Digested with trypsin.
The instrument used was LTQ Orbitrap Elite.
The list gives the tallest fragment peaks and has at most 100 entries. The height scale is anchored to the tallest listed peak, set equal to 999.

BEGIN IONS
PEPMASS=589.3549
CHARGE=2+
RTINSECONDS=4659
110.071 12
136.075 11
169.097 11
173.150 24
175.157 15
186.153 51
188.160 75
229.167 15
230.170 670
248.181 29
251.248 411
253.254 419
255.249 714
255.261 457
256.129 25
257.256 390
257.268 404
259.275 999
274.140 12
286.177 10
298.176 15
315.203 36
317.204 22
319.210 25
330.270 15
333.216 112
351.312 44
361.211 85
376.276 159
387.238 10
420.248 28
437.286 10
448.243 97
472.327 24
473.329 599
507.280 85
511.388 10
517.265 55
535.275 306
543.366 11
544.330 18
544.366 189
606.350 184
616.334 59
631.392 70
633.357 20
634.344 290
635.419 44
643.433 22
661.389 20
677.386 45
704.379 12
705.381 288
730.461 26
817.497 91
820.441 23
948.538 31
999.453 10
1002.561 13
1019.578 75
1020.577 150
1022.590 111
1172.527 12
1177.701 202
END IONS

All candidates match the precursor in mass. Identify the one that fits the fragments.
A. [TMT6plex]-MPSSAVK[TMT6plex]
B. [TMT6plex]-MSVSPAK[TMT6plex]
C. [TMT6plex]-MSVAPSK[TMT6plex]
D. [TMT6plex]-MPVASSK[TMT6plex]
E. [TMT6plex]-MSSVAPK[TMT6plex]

Option E. The b and y ion matches total 3 for A, 8 for B, 6 for C, 3 for D and 11 for E.

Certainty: confident, 99%
Peak labels:
- 376.28: y1
- 473.33: y2
- 544.37: y3
- 643.43: y4
- 730.46: y5
- 817.50: y6
- 361.21: b1
- 448.24: b2
- 535.28: b3
- 634.34: b4
- 705.38: b5
- 517.27: b3-H2O
- 616.33: b4-H2O
- 333.22: a1
- 420.25: a2
- 507.28: a3
- 606.35: a4
- 677.39: a5
- 1177.70: prec
- 256.13: internal-SSV-H2O
- 274.14: internal-SSV
- 230.17: whole tag